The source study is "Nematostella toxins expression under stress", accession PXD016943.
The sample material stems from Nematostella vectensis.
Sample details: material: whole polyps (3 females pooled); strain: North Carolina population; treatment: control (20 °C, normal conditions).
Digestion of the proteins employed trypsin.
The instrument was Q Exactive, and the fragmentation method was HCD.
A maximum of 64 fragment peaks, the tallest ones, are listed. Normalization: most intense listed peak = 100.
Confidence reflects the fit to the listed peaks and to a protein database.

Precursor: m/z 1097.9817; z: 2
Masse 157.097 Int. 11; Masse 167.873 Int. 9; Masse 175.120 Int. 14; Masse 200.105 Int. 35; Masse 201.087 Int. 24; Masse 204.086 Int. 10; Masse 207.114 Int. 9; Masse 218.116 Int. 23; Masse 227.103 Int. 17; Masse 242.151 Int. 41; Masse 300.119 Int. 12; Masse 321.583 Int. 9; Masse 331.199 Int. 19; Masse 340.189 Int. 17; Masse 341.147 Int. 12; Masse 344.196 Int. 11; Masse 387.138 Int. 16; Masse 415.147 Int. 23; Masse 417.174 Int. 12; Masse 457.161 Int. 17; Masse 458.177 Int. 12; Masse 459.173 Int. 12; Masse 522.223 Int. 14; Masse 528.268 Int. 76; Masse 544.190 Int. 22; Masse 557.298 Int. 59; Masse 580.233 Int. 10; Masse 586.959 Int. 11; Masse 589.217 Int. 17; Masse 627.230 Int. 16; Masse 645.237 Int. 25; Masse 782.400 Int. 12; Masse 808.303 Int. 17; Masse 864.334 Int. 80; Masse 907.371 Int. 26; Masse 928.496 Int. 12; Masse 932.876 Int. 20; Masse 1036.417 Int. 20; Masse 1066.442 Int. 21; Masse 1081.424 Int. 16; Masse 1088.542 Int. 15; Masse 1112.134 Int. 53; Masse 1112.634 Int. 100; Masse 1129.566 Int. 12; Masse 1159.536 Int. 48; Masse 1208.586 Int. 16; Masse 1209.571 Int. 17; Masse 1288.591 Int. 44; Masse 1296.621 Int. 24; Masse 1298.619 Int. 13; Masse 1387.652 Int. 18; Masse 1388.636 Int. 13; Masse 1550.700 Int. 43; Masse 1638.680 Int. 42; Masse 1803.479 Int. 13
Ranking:
  SPDDETYVEC(+57.02)AKENPEIQA (near certain)
Modified residues: carbamidomethylation on C10 | Chemical formula: C91H139N23O38S | Precursor error: +5.3 ppm | Share of listed intensity explained: 45% | From protein: Myotrophin (NEMVEDRAFT_v1g236771, A7RZ60) | Position in protein: 107-125 | Measured neutral mass: 2193.949 Da | Order not shown by the fragments: S1-D3, C10-N14, P15-E16, Q18-A19
Peak identities: 157.097 [a2], 200.105 [y2-H2O], 201.087 [y2-NH3], 218.116 [y2], 300.119 [b3], 331.199 [y3], 340.189 [int(PEI)], 341.147 [int(ENP)], 415.147 [b4], 457.161 [int(PDDE)], 544.190 [b5], 557.298 [y5], 627.230 [b6-H2O], 645.237 [b6], 808.303 [b7], 907.371 [b8], 932.876 [b16(2+)], 1036.417 [b9], 1159.536 [y10], 1288.591 [y11], 1387.652 [y12], 1550.700 [y13], 1638.680 [b14]